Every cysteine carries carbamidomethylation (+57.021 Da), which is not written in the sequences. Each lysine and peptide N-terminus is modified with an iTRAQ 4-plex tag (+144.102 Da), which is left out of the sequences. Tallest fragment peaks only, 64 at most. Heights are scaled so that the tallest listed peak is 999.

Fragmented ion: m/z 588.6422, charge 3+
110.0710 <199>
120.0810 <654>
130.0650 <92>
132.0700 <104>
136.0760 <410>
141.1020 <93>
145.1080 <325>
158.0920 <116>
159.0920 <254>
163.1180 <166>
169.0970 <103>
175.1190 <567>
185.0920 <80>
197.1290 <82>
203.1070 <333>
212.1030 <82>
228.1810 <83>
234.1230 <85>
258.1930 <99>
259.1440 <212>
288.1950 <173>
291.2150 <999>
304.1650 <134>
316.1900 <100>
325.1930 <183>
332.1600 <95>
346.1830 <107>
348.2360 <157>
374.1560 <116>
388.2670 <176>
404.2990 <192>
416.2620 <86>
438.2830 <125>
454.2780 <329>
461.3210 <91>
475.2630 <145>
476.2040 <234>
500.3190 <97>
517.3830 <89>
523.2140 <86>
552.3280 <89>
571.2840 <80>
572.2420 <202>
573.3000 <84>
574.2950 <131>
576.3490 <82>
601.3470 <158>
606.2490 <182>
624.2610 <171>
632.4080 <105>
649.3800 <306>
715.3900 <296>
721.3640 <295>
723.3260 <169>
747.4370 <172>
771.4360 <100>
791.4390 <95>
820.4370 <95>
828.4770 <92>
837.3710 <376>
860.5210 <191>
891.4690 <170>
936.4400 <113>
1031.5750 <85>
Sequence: MSCTVNVLNFYK [0.99]
Modifications: only the fixed ones; Precursor mass error: +3.3 ppm; Explained intensity: 37%; Bonds covered: 9 of 11; Stretches of unproven order: M1-C3
Peak identities: 120.0810 immonium F; 136.0760 immonium Y; 145.1080 whole tag; 291.2150 y1; 454.2780 y2; 523.2140 b3; 601.3470 y3; 606.2490 b4-H2O; 624.2610 b4; 715.3900 y4; 723.3260 b5; 828.4770 y5; 837.3710 b6; 936.4400 b7

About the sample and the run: The sample is from Mus musculus. Conditions of this sample: material: sperm; itraq mix: Cmtm4 knockout and wild type. The peptides come from proteins digested with trypsin. Instrument = Q Exactive.